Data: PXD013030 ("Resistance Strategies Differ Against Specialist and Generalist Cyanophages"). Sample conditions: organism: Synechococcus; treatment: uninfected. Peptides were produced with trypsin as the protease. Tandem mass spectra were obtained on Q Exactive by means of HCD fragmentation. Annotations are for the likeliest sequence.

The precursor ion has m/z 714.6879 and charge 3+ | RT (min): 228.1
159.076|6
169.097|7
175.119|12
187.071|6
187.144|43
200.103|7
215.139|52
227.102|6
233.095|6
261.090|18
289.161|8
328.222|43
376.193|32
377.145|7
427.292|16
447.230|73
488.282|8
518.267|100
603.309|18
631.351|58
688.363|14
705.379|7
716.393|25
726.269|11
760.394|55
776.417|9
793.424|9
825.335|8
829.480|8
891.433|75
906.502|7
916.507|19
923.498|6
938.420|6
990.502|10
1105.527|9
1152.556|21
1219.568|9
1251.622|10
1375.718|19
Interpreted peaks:
175.119 → y1 +R
289.161 → y2 +N
376.193 → y3 +S
447.230 → y4 +A
518.267 → y5 +A
631.351 → y6 +L
760.394 → y7 +E
891.433 → y8 +M
990.502 → y9 +V
1105.527 → y10 +D
1219.568 → y11 +N
215.139 → b2 +TL
328.222 → b3 +L
427.292 → b4 +V
705.379 → b6 +YD
776.417 → b7 +A
1152.556 → b10 +FND
1251.622 → b11 +V
187.144 → a2
159.076 → internal AS
187.071 → internal DA
233.095 → internal ME-28
261.090 → internal ME
377.145 → internal FND
Suggested sequence: TLLVYDAFNDVMELAASNR
Estimated confidence: firm
Runners-up: none
Modifications: none
Precursor mass error: -2.1 ppm
Share of listed intensity explained: 79%
Cleavages seen: 16 of 18
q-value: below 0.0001